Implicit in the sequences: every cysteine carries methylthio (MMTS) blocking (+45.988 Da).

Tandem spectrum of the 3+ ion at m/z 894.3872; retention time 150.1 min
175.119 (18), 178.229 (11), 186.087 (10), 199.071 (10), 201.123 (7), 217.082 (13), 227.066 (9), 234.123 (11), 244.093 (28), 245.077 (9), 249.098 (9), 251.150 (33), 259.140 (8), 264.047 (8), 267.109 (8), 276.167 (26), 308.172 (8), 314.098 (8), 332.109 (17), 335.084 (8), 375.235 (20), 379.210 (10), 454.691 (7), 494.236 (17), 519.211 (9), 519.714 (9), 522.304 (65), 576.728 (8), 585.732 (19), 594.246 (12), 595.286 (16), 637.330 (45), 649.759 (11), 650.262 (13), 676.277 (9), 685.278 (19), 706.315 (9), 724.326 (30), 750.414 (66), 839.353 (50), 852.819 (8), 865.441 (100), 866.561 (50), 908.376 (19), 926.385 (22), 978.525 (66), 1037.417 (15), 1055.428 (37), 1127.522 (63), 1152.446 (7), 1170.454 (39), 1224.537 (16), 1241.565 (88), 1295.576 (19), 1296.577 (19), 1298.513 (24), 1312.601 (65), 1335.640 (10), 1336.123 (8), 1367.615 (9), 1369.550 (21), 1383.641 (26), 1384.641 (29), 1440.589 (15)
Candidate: LHGADTEDSEDQAANCLDLDFVTR
Confidence: confident
Theoretical neutral mass: 2680.1381 Da; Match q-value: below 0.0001; Protein match: Myb-binding protein 1A (Mybbp1a, Q7TPV4); Protein positions: 948-971; Organism: Mus musculus; Precursor neutral mass: 2680.140 Da
Peak assignments:
y1+ 175.119
y2+ 276.167
y3+ 375.235
y4+ 522.304
y5+ 637.330
y6+ 750.414
y7+ 865.441
y8+ 978.525
y9+ 1127.522
y10+ 1241.565
y11+ 1312.601
y12+ 1383.641
b2+ 251.150
b3+ 308.172
b4+ 379.210
b5+ 494.236
b6+ 595.286
b7+ 724.326
b8+ 839.353
b9+ 926.385
b10+ 1055.428
b11+ 1170.454
b11++ 585.732
b12+ 1298.513
b12++ 649.759
b13+ 1369.550
b13++ 685.278
b14+ 1440.589
y2-NH3+ 259.140
y10-NH3+ 1224.537
y11-NH3+ 1295.576
b7-H2O+ 706.315
b9-H2O+ 908.376
b9-H2O++ 454.691
b10-H2O+ 1037.417
b10-H2O++ 519.211
b11-H2O+ 1152.446
b11-H2O++ 576.728
b13-H2O++ 676.277
internal AN 186.087
internal DT-H2O 199.071
internal VT 201.123
internal DT 217.082
internal ED-H2O 227.066
internal DQ 244.093
internal ED 245.077
internal NC 264.047
internal EDS-H2O 314.098
internal EDS 332.109
internal ANC 335.084
b10-H2O++ isotope 519.714
b12++ isotope 650.262
y11-NH3+ isotope 1296.577
y12+ isotope 1384.641

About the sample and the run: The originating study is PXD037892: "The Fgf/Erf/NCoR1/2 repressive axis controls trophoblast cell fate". Derived from Mus musculus. Sample conditions: strain: TSGFP trophoblast stem cell line; material: trophoblast stem cells; genotype: Tbl1x-3xFlag overexpression; treatment: PD0325901; dose: 3 µM; extract: anti-FLAG co-immunoprecipitation of nuclear extract, on-bead digest; method: Orbitrap Fusion Lumos. Proteins were digested with trypsin. The fragmentation method was HCD.